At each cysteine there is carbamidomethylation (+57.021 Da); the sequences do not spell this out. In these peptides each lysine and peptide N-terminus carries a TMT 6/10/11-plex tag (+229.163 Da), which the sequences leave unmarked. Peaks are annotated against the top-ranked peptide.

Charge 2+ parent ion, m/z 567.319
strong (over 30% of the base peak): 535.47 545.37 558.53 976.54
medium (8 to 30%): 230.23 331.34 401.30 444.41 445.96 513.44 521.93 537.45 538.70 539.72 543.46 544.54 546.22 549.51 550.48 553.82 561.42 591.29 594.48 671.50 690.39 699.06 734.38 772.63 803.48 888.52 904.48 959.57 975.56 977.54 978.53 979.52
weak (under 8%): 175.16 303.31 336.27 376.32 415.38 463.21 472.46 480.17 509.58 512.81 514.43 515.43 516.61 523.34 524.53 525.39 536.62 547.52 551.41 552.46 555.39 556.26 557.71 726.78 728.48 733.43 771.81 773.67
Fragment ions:
y1: 175.16
a1: 303.31
b1: 331.34
b2: 444.41
y4: 463.21
a3: 515.43
b3: 543.46
b3 13C: 544.54
p-H2O(2+): 558.53
y5: 591.29
b4: 671.50
y6: 690.39
b5: 728.48
y7: 803.48
b6: 888.52
b7: 959.57
Shortlist:
1. TLVQGCAR (almost certain, 99%)
Modified residues: only the fixed ones
Molecular formula: C44[13C]4H85N14[15N]O14S
Calculated monoisotopic mass: 1132.6226 Da
Explained intensity: 34%
Bond coverage: 7 of 7

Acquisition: Sampled organism(s): Homo sapiens. The proteins were cleaved with trypsin. Fragment spectra were generated by CID and measured on Orbitrap Fusion Lumos. Fragment tolerance: 0.5 m/z.